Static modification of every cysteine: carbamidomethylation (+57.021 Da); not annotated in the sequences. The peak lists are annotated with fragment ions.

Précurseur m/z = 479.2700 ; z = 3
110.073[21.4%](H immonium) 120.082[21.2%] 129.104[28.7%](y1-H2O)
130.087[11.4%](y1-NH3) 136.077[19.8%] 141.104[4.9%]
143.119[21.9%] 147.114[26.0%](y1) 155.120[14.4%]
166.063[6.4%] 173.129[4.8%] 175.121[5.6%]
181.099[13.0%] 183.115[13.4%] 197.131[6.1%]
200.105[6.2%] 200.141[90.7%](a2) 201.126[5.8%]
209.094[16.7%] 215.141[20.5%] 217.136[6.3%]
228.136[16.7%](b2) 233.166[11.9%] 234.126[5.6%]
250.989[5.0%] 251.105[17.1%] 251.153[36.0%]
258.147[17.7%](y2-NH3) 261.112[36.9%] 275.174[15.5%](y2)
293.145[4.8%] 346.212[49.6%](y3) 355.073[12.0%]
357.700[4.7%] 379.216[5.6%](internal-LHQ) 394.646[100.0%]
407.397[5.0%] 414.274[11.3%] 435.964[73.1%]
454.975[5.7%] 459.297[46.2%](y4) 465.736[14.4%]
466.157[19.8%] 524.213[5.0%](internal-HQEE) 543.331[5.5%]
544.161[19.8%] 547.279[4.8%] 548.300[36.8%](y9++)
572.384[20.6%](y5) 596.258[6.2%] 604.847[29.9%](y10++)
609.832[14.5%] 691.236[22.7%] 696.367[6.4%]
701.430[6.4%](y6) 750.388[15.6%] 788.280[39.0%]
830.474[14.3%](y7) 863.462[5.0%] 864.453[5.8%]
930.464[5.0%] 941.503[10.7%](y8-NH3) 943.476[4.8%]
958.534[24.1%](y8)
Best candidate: NILHQEELIAQK
Confidence in the match: confident
Elemental formula: C63H106N18O20 | Species: Homo sapiens | Neutral mass: 1434.788 Da

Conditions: The sample analysed here came from Homo sapiens. Tandem mass spectra were obtained by HCD.